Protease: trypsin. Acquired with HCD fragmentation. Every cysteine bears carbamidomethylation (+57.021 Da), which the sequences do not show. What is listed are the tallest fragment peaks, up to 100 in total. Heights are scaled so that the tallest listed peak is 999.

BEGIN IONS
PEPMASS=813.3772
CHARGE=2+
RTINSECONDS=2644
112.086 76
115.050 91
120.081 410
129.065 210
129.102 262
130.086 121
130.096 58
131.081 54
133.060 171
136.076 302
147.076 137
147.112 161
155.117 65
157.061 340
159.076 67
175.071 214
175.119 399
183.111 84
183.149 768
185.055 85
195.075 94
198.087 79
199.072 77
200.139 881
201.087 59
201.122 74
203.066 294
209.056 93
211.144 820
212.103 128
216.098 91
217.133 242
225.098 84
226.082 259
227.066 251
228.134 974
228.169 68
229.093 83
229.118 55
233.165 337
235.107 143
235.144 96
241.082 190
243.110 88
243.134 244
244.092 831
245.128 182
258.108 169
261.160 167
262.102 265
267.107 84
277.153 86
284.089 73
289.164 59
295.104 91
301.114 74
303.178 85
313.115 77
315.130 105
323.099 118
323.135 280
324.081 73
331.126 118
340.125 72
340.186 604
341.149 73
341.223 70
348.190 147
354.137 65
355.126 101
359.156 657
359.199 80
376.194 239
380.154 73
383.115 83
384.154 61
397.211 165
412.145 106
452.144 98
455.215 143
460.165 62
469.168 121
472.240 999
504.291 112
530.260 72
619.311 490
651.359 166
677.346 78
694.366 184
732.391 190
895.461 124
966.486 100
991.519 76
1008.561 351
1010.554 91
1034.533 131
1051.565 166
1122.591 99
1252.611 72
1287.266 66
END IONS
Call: SSQNNEAYLFIN(-nh3)DK
ID confidence: likely, 70%
Precursor neutral mass: 1624.740 Da
Ions assigned: 120.081 imm. F; 129.102 y1-H2O; 130.086 y1-NH3; 136.076 imm. Y; 147.076 a2; 147.112 y1; 157.061 b2-H2O; 175.071 b2; 315.130 int(NEA); 341.149 y3-H2O; 348.190 int(AYL); 359.156 y3; 455.215 y4-NH3; 472.240 y4; 619.311 y5; 732.391 y6; 895.461 y7; 966.486 y8